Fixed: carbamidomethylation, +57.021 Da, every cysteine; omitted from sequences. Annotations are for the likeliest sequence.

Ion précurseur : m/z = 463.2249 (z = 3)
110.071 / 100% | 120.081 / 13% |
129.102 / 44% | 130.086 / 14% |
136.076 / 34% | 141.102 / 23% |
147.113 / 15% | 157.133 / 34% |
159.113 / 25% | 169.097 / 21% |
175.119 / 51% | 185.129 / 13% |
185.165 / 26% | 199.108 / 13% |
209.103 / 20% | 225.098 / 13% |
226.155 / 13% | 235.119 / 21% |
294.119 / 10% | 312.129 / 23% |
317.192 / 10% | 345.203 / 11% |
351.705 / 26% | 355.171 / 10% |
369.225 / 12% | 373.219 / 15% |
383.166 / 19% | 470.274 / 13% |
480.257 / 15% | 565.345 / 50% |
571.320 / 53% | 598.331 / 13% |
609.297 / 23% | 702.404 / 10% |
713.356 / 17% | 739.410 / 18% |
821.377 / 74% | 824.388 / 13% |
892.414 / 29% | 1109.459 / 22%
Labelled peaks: 110.071 [immonium H]; 136.076 [immonium Y]; 157.133 [a2]; 175.119 [y1]; 185.129 [b2]; 294.119 [SSH-H2O internal]; 312.129 [SSH internal]; 317.192 [y3]; 383.166 [ASSH internal]; 480.257 [y4]; 609.297 [y5]; 821.377 [y7]; 892.414 [y8]
Proposed peptide: LASSHAPDEYAAR
Match confidence: 99%
PTMs: none | Chemical formula: C59H90N18O21 | Calculated monoisotopic mass: 1386.6528 Da | Explained intensity: 44% | Bond coverage: 7 of 12 | Observed mass: 1386.653 Da | Order not shown by the fragments: L1-A2, S3-H5, P7-D8

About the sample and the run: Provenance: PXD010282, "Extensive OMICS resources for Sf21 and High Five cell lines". Species listed for the study: Spodoptera frugiperda and Trichoplusia ni. The sample: strain: Sf21; material: cells; extract: tryptic peptides, high pH reversed-phase prefractionated; method: MaxQuant Andromeda peak list, HCD FTMS. Protease for the digest: trypsin. Multiply charged fragments may be listed at their singly charged m/z, since the data were charge-deconvoluted.